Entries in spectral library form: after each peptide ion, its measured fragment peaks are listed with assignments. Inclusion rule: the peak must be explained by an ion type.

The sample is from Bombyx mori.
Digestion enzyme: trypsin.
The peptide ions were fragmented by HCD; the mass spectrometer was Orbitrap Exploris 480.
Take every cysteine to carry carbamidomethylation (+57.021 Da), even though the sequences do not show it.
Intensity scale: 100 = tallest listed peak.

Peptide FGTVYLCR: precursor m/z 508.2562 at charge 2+
120.081|100 = immonium F
133.043|5 = immonium C(cam)
136.076|45 = immonium Y
158.093|6 = y1-NH3+
173.129|15 = int TV-CO
175.120|32 = y1+
177.103|8 = a2+
183.113|6 = int TV-H2O
201.124|9 = int TV
205.098|13 = b2+
235.146|9 = int VY-CO
263.140|5 = int VY
274.122|6 = int LC
288.136|9 = b3-H2O+
306.146|7 = b3+
318.123|6 = y2-NH3+
335.151|6 = y2+
448.236|12 = y3+
611.298|47 = y4+
710.369|17 = y5+
811.416|10 = y6+
850.430|5 = y7-H2O+
868.441|19 = y7+
Confidence: secure, 99%

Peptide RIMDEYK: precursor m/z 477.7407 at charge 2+
101.108|3 = immonium K
102.055|13 = immonium E
104.053|3 = immonium M
112.087|4 = immonium R-NH3
129.103|60 = y1-H2O+
130.087|43 = y1-NH3+
136.076|100 = immonium Y
147.113|57 = y1+
292.167|3 = y2-H2O+
310.177|26 = y2+
401.234|6 = b3+
421.210|7 = y3-H2O+
439.219|4 = y3+
469.230|6 = p-NH3++
499.235|7 = b4-NH3+
516.261|61 = b4+
617.309|19 = a5+
628.276|6 = b5-NH3+
645.305|77 = b5+
780.373|21 = a6+
808.369|19 = b6+
Confidence: secure, 99%

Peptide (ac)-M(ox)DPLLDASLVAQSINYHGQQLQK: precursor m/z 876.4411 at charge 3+
190.054|100 = b1+
305.082|36 = b2+
402.134|58 = b3+
515.216|25 = b4+
701.400|30 = y6+
757.891|23 = y13++
807.428|29 = y14++
838.456|27 = y7+
907.489|19 = y16++
1000.521|48 = y18++
1057.068|27 = y19++
1115.564|37 = y9+
1228.644|20 = y10+
1315.679|42 = y11+
1426.722|20 = y12-NH3+
1443.742|24 = y12+
1514.776|63 = y13+
1613.847|24 = y14+
Confidence: secure, 99%